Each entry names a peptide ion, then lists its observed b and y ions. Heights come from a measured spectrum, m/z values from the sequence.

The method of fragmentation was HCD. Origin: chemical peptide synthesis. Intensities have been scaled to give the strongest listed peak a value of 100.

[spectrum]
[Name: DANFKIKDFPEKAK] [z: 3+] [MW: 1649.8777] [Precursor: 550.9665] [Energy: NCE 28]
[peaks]
{147.113, 21} <y1>
{187.071, 42} <b2>
{218.150, 13} <y2>
{286.674, 37} <y5++>
{301.114, 24} <b3>
{346.245, 12} <y3>
{360.208, 48} <y6++>
{409.232, 5} <b7++>
{417.721, 9} <y7++>
{448.183, 9} <b4>
{466.745, 31} <b8++>
{475.287, 12} <y4>
{481.769, 14} <y8++>
{538.311, 16} <y9++>
{540.280, 27} <b9++>
{572.340, 100} <y5>
{576.278, 2} <b5>
{602.358, 30} <y10++>
{653.327, 6} <b11++>
{675.893, 48} <y11++>
{689.362, 13} <b6>
{717.375, 11} <b12++>
{719.409, 23} <y6>
{732.914, 72} <y12++>
{752.893, 13} <b13++>
{768.433, 5} <y13++>
{817.457, 7} <b7>
{834.436, 22} <y7>
{932.484, 12} <b8>
{962.531, 7} <y8>
{1075.615, 5} <y9>
{1079.552, 5} <b9>

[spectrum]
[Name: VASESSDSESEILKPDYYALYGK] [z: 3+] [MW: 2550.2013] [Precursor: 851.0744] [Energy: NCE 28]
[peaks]
{147.113, 7} <y1>
{171.113, 74} <b2>
{204.134, 15} <y2>
{258.145, 18} <b3>
{367.198, 17} <y3>
{480.282, 11} <y4>
{609.314, 12} <y10++>
{830.435, 42} <y14++>
{938.472, 29} <y16++>
{995.986, 21} <y17++>
{1039.502, 50} <y18++>
{1083.018, 94} <y19++>
{1089.525, 51} <y9>
{1147.539, 28} <y20++>
{1191.055, 100} <y21++>
{1226.574, 31} <y22++>

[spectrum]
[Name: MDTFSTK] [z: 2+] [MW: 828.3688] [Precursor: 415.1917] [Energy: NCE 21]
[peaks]
{147.113, 3} <y1>
{247.075, 30} <b2>
{248.160, 3} <y2>
{292.158, 1} <y5++>
{335.193, 7} <y3>
{348.122, 4} <b3>
{482.261, 9} <y4>
{495.191, 1} <b4>
{582.223, 1} <b5>
{583.309, 57} <y5>
{683.271, 1} <b6>
{698.336, 100} <y6>

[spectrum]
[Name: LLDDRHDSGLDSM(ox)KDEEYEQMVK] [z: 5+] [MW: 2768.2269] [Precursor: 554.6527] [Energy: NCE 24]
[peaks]
{147.113, 25} <y1>
{227.175, 9} <b2>
{246.181, 12} <y2>
{253.144, 3} <y4++>
{375.698, 3} <b6++>
{377.222, 30} <y3>
{399.197, 12} <y6++>
{413.198, 5} <b11+++>
{433.212, 10} <b7++>
{476.728, 4} <b8++>
{505.239, 16} <b9++>
{505.280, 57} <y4>
{561.781, 11} <b10++>
{572.262, 4} <b15+++>
{615.276, 37} <b16+++>
{619.294, 38} <b11++>
{634.323, 48} <y5>
{649.800, 5} <y10++>
{658.290, 100} <b17+++>
{662.810, 6} <b12++>
{712.644, 29} <b18+++>
{736.328, 12} <b13++>
{755.659, 11} <b19+++>
{797.386, 14} <y6>
{798.345, 5} <b20+++>
{800.375, 4} <b14++>
{857.889, 4} <b15++>
{922.410, 3} <b16++>
{986.931, 18} <b17++>

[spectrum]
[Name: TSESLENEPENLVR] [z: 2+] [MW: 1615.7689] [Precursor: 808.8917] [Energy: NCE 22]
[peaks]
{175.119, 19} <y1>
{189.087, 5} <b2>
{274.187, 11} <y2>
{318.130, 6} <b3>
{387.271, 7} <y3>
{405.162, 10} <b4>
{501.314, 6} <y4>
{518.246, 11} <b5>
{606.815, 1} <y10++>
{630.357, 2} <y5>
{647.288, 16} <b6>
{650.331, 5} <y11++>
{714.852, 16} <y12++>
{727.410, 100} <y6>
{758.368, 2} <y13++>
{761.331, 7} <b7>
{856.452, 24} <y7>
{890.374, 36} <b8>
{970.495, 47} <y8>
{1099.538, 50} <y9>
{1212.622, 10} <y10>
{1230.512, 1} <b11>
{1299.654, 15} <y11>
{1343.596, 5} <b12>
{1428.697, 1} <y12>
{1442.665, 4} <b13>

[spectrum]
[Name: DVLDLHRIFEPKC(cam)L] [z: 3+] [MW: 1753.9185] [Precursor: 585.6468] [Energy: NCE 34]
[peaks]
{132.102, 14} <y1>
{215.103, 89} <b2>
{292.133, 100} <y2>
{328.187, 11} <b3>
{420.228, 10} <y3>
{425.233, 9} <b7++>
{443.214, 14} <b4>
{481.775, 6} <b8++>
{517.280, 77} <y4>
{531.792, 5} <y8++>
{555.309, 3} <b9++>
{556.298, 3} <b5>
{600.321, 31} <y9++>
{619.830, 6} <b10++>
{646.323, 6} <y5>
{656.863, 38} <y10++>
{693.357, 5} <b6>
{714.377, 79} <y11++>
{770.919, 74} <y12++>
{793.391, 5} <y6>
{812.419, 4} <b13++>
{849.458, 4} <b7>
{906.475, 5} <y7>
{1062.576, 6} <y8>
{1238.653, 8} <b10>

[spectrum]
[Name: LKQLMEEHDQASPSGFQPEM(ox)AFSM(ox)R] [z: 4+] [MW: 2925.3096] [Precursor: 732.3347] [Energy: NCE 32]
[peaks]
{175.119, 7} <y1>
{205.097, 6} <y3++>
{242.186, 17} <b2>
{322.154, 4} <y2>
{370.245, 11} <b3>
{387.667, 5} <y6++>
{409.186, 19} <y3>
{452.189, 3} <y7++>
{483.329, 3} <b4>
{500.715, 100} <y8++>
{551.263, 2} <b15+++>
{556.255, 25} <y4>
{614.369, 3} <b5>
{626.803, 5} <b10++>
{627.292, 31} <y5>
{662.322, 15} <b11++>
{705.838, 50} <b12++>
{743.412, 3} <b6>
{754.364, 3} <b13++>
{774.327, 27} <y6>
{797.880, 9} <b14++>
{826.391, 64} <b15++>
{899.925, 20} <b16++>
{903.370, 10} <y7>
{938.416, 16} <y24+++>
{963.954, 12} <b17++>
{1000.423, 85} <y8>
{1009.514, 4} <b8>
{1124.541, 5} <b9>
{1128.481, 3} <y9>
{1252.599, 5} <b10>
{1323.636, 11} <b11>
{1410.668, 18} <b12>

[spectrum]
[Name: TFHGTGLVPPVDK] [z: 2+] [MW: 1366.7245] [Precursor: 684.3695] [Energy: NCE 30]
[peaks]
{147.113, 10} <y1>
{249.123, 1} <b2>
{262.140, 15} <y2>
{386.182, 24} <b3>
{443.204, 4} <b4>
{455.743, 4} <b9++>
{458.261, 11} <y4>
{544.251, 5} <b5>
{555.314, 100} <y5>
{560.311, 61} <y11++>
{601.273, 4} <b6>
{633.846, 3} <y12++>
{654.382, 7} <y6>
{714.357, 18} <b7>
{767.466, 1} <y7>
{813.425, 41} <b8>
{824.488, 7} <y8>
{910.478, 1} <b9>
{925.535, 5} <y9>
{982.557, 22} <y10>
{1119.616, 5} <y11>